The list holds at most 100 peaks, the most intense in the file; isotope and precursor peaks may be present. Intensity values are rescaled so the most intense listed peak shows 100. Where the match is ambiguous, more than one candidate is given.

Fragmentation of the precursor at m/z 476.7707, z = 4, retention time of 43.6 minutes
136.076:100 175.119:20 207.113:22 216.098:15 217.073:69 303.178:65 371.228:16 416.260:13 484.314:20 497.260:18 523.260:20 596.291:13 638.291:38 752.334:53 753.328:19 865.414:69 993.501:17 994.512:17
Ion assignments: 175.119 = y1, 523.260 = y4, 638.291 = y5, 752.334 = y6, 865.414 = y7, 993.501 = y8, 497.260 = y8++, 371.228 = b3, 484.314 = b4, 596.291 = y10-NH3++, 216.098 = internal SQ, 994.512 = y8 13C
Peptide candidates:
1. LKEIIVSQKLNDSNFR, 99%
Formula: C84H142N24O26
Error: +0.5 ppm
Backbone bonds with an ion: 8 of 15
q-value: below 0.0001
Source protein: Foldase protein PrsA (prsA, Q8CVC6)
Protein positions: 252-267
Observed mass: 1903.054 Da

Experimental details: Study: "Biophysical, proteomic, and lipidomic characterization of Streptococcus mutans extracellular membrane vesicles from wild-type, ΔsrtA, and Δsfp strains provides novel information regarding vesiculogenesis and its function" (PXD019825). Sample source (organism): Streptococcus mutans serotype C. The sample: material: cytoplasmic membrane; medium: Terleckyj defined medium; genotype: sfp deletion. Digestion: trypsin. The data come from Q Exactive HF.